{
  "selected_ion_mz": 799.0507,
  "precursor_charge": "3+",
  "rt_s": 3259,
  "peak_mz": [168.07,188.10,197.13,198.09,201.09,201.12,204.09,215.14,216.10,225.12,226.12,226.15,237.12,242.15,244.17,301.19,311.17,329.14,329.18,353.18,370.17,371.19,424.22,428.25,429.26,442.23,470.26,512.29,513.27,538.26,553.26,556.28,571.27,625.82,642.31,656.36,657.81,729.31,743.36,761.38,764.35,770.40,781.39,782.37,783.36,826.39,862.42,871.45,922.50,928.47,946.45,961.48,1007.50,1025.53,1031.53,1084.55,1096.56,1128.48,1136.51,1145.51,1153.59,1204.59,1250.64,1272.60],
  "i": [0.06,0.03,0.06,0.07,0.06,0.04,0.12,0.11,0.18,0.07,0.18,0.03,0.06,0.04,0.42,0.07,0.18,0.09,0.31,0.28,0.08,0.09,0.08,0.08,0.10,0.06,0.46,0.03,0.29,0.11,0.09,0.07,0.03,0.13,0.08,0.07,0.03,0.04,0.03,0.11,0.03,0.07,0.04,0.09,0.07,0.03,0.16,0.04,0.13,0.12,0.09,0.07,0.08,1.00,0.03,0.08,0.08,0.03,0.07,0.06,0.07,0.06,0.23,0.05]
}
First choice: ELQAEATSSNNPGAPGTNSVPEPK 99%
Modified residues: none
Bond coverage: 15 of 23
Annotated peaks: int TN-CO (188.10), int VP (197.13), int TN-H2O (198.09), int AE (201.09), a2 (215.14), int TN (216.10), b2-H2O (225.12), int PGA (226.12), y2-H2O (226.15), int LQ (242.15), y2 (244.17), int QAE (329.14), b3-H2O (353.18), b3 (371.19), b4-H2O (424.22), b4 (442.23), y4 (470.26), y10^2+ (513.27), b5-H2O (553.26), b5 (571.27), y13^2+ (625.82), b6 (642.31), y6 (656.36), b7 (743.36), y7 (770.40), y8 (871.45), y9 (928.47), y10-H2O (1007.50), y10 (1025.53), y11 (1096.56), b11-NH3 (1128.48), b11 (1145.51), y12 (1153.59), y13 (1250.64)

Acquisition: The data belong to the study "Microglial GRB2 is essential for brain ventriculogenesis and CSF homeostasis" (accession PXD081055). Species sampled: Mus musculus. Sample details: material: whole brain; genotype: wild type (Grb2 fl/fl control). Protease for the digest: trypsin. The mass spectrometer used was Q Exactive Plus, with HCD as the fragmentation method.